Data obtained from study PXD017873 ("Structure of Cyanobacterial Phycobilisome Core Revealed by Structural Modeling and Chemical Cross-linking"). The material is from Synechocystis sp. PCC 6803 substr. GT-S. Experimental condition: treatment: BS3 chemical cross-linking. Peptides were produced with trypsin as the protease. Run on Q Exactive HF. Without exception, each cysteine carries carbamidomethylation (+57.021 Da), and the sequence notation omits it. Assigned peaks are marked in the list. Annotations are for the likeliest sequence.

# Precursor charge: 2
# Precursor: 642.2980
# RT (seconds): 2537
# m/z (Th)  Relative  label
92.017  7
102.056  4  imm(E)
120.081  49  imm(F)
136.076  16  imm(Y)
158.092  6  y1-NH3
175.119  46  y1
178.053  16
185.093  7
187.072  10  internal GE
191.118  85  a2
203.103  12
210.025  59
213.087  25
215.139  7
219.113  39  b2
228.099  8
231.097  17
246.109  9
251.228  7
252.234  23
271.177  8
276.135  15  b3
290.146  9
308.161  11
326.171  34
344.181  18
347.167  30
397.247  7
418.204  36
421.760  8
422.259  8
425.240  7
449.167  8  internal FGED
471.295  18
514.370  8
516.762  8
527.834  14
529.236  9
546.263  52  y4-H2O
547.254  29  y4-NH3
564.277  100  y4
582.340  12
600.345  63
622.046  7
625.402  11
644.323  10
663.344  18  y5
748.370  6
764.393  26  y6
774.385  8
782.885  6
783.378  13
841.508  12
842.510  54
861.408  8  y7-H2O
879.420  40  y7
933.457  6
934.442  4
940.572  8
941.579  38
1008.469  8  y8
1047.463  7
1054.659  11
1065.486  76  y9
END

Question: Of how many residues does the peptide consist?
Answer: 11 residues in total.

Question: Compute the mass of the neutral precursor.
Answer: With 1.00728 as the proton mass, (m/z − 1.00728) × 2 = 1282.581 Da.

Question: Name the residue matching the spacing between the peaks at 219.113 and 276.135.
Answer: It works out to 57.022, which fits glycine (G) (residue mass 57.021).

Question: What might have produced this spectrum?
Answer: AFGEDTVPYER
Conf.: firm, 99%

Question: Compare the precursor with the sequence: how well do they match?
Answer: With a calculated m/z of 642.2988, the error comes to -1.2 ppm.

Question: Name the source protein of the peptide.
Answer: Phycobiliprotein ApcE (apcE, Q55544), residues 648 to 658.

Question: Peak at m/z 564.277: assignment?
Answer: m/z 564.277 corresponds to y4, i.e. the last 4 residues (PYER), charge 1+.